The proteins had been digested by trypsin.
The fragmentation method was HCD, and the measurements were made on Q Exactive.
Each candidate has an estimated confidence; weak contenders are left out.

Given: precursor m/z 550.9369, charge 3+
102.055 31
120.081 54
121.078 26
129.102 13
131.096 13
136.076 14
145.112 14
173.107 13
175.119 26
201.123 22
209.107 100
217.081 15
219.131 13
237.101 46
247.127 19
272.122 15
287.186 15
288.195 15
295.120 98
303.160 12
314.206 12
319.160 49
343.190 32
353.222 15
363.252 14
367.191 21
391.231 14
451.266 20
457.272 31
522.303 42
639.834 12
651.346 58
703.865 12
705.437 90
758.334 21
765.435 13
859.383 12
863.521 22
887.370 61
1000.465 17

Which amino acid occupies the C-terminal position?
Arginine (R)

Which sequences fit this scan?
DEERVEEIEAYLR [99%]

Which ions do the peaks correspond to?
- 175.119: y(1)
- 451.266: y(3)
- 522.303: y(4)
- 651.346: y(5)
- 703.865: y(11)(2+)
- 758.334: b(6)
- 887.370: b(7)
- 1000.465: b(8)
- 217.081: a(2)
- 859.383: a(7)
- 102.055: imm(E)
- 136.076: imm(Y)

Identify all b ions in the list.
b6, b7 and b8.

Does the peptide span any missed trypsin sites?
1 missed: after R4.

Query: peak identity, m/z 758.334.
The ion at m/z 758.334 is b(6), corresponding to the first 6 residues (DEERVE), charge 1+.